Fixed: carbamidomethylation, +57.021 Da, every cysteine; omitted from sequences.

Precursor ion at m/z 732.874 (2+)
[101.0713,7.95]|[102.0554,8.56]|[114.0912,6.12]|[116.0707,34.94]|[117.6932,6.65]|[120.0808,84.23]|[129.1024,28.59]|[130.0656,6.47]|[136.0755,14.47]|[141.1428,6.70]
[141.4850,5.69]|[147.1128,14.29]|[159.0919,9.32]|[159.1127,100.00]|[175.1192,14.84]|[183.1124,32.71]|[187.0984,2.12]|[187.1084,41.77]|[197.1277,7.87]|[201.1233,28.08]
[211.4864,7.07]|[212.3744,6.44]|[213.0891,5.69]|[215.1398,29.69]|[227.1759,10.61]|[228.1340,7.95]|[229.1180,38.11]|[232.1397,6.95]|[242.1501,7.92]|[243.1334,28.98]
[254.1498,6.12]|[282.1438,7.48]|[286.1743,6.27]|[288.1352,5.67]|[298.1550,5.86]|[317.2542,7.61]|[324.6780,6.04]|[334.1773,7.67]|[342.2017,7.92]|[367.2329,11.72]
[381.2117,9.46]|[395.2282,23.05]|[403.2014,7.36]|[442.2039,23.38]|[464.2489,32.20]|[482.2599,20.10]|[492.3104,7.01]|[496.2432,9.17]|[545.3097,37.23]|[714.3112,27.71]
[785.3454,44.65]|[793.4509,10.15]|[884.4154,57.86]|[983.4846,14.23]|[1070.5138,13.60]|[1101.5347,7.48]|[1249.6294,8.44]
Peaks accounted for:
- 147.1128: y1 +K
- 381.2117: y3 +SF
- 496.2432: y4 +D
- 714.3112: y6 +SM
- 785.3454: y7 +A
- 884.4154: y8 +V
- 983.4846: y9 +V
- 1070.5138: y10 +S
- 282.1438: b3 +[-17.0265]-QGL
- 395.2282: b4 +L
- 482.2599: b5 +S
- 129.1024: y1-H2O
- 464.2489: b5-H2O
- 254.1498: a3
- 367.2329: a4
- 286.1743: internal SVV
- 101.0713: immonium Q
- 120.0808: immonium F
Likeliest peptide: [-17.0265]-QGLLSVVASMDSFK
Confidence in the match: high
Theoretical neutral mass: 1463.7330 Da; Backbone bonds with an ion: 9 of 13; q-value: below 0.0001; Source protein: Acetyl-coa carboxylase (ACC1, B7G7S4); Protein positions: 1066-1079; Protein's organism: Phaeodactylum tricornutum; Observed mass: 1463.733 Da; Residues whose order the peaks leave open: Q1-L3, S9-M10, S12-F13

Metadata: Origin (species): Phaeodactylum tricornutum. Experimental condition: material: cells. The peptides result from digestion with trypsin. Run on Q Exactive Plus.